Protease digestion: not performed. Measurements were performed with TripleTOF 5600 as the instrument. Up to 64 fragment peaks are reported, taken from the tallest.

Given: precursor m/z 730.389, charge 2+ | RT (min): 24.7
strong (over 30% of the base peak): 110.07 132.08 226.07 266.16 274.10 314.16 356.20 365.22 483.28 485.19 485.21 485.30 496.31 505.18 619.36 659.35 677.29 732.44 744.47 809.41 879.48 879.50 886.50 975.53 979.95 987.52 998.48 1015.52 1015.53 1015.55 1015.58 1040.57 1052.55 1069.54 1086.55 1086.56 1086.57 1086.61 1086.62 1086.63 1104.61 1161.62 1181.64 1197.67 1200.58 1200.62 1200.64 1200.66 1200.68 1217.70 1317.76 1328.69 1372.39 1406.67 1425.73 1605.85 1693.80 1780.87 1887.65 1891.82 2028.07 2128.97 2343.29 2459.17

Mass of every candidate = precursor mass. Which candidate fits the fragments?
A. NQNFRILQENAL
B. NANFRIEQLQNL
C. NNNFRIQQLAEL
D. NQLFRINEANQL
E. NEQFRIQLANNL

D

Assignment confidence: near certain
Assigned peaks:
b2-NH3: 226.07
b3: 356.20
b5: 659.35
b7: 886.50
b8-NH3: 998.48
b8: 1015.53
b9-NH3: 1069.54
b9: 1086.56
y9: 1104.61
b10: 1200.62
y10-NH3: 1200.64
y10: 1217.70
b11: 1328.69